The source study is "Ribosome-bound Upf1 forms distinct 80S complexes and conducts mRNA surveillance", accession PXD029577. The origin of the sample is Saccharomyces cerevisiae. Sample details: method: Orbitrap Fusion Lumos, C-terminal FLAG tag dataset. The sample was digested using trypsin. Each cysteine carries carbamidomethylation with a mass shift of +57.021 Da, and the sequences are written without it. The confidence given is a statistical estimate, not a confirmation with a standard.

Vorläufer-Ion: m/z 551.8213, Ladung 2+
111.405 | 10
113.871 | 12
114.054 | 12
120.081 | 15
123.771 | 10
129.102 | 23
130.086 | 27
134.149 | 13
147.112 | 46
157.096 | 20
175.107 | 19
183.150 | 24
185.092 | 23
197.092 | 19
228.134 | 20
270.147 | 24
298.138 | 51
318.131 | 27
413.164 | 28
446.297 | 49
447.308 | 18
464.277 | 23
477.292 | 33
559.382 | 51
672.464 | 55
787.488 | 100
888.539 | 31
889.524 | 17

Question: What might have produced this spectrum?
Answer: [Acetyl]-ATTDIISLVK [firm, 99%]

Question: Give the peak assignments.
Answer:
114.054 → b1
129.102 → y1-H2O
130.086 → y1-NH3
147.112 → y1
197.092 → b2-H2O
298.138 → b3-H2O
318.131 → int TTD
413.164 → b4-H2O
446.297 → y4
559.382 → y5
672.464 → y6
787.488 → y7
888.539 → y8

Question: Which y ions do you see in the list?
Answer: y1, y4, y5, y6, y7 and y8.

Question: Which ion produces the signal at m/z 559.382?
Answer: The ion y5 accounts for m/z 559.382: the last 5 residues (ISLVK), charge 1+.